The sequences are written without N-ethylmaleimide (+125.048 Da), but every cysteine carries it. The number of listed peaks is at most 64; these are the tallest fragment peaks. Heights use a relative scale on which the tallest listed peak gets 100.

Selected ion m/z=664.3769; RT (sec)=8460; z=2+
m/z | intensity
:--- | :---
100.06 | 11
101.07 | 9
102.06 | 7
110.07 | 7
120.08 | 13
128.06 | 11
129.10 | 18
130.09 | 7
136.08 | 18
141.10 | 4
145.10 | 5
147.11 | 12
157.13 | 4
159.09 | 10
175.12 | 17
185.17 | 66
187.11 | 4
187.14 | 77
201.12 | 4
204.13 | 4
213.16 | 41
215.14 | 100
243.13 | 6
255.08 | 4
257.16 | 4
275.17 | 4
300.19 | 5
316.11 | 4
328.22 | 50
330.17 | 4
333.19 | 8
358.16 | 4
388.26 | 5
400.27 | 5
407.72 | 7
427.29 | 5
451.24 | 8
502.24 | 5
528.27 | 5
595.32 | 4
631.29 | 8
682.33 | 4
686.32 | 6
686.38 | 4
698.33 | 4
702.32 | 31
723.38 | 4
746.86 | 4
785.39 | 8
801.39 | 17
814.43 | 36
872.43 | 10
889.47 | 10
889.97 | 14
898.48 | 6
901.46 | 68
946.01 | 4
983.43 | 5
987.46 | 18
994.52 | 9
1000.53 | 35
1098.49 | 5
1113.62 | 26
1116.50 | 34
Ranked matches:
1) TLLVSPAQ[+0.9840]ELAGK (95%)
Modified residues: deamidation on Q8
Chemical formula: C59H102N14O20
Calculated monoisotopic mass: 1326.7395 Da
Share of listed intensity explained: 62%
Backbone bonds with an ion: 8 of 12
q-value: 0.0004
Protein: Adipocyte plasma membrane-associated protein Hemomucin (Hmu, Q9VB46)
Position in protein: 151-163
Taxon: Drosophila melanogaster
Annotation: y1 at 147.11, y2 at 204.13, y3 at 275.17, y4 at 388.26, y8 at 814.43, y8^2 at 407.72, y9 at 901.46, y9^2 at 451.24, y10 at 1000.53, y11 at 1113.62, b2 at 215.14, b3 at 328.22, b4 at 427.29, y1-H2O at 129.10, y1-NH3 at 130.09, y2-NH3 at 187.11, y3-H2O at 257.16, a2 at 187.14, int LV-CO at 185.17, int LV at 213.16, int EL at 243.13, int LVS at 300.19, imm. E at 102.06

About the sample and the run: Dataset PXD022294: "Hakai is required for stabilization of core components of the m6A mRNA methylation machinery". Species sampled: Drosophila melanogaster. Conditions of this sample: strain: S2R+; material: cells; genotype: control knockdown (lacZ dsRNA). The sample was digested using trypsin. These are HCD spectra acquired on Q Exactive Plus.